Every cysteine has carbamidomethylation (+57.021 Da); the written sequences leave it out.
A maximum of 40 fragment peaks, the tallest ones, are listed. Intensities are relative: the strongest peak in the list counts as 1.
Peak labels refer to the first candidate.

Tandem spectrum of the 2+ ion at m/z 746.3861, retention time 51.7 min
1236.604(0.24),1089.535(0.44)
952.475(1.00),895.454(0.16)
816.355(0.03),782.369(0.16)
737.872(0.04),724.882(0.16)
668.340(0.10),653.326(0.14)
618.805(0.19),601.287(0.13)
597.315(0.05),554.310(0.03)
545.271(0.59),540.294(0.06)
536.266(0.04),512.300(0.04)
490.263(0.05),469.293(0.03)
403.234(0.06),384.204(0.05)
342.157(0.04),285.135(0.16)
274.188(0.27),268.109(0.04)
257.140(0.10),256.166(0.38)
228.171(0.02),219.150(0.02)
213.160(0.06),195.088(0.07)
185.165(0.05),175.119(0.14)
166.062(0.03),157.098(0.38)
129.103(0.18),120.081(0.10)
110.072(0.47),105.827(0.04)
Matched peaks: y1 at 175.119 | y2 at 274.188 | y4 at 490.263 | y5 at 653.326 | y6 at 782.369 | y7 at 895.454 | y8 at 952.475 | y10 at 1236.604 | y10^2 at 618.805 | y11^2 at 668.340 | b1 at 157.098 | b2 at 256.166 | b3 at 403.234 | b4 at 540.294 | b5 at 597.315 | b9 at 1089.535 | b9^2 at 545.271 | b9-H2O^2 at 536.266 | a1 at 129.103 | a2 at 228.171 | a4 at 512.300 | prec-NH3^2 at 737.872 | int(HG) at 195.088 | int(FH-CO) at 257.140 | int(FH) at 285.135 | int(FHG) at 342.157 | int(VFH) at 384.204 | imm H at 110.072 | imm F at 120.081
Candidate peptides:
1. [+43.0058]-IVFHGLEYSEVR [0.90]
Modified residues: carbamylation on the N-terminus
Molecular formula: C68H102N18O20
Error: +3.9 ppm
Matched intensity: 90%
Backbone bonds with an ion: 11 of 11
From protein: Polyribonucleotide nucleotidyltransferase (pnp, A0A0S4KMU0)
Position in protein: 293-304
Observed mass: 1490.758 Da

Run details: Taxon: Candidatus Nitrospira inopinata. Cells lysed in urea/thiourea, reduced with DTT, alkylated with iodoacetamide, trypsin digested, desalted on C18 ZipTips; nanoLC-MS on Q Exactive HF, Orbitrap MS 350-1550 m/z at 120,000 resolution. Protease for the digest: trypsin. How were the spectra acquired? On Q Exactive HF, using HCD.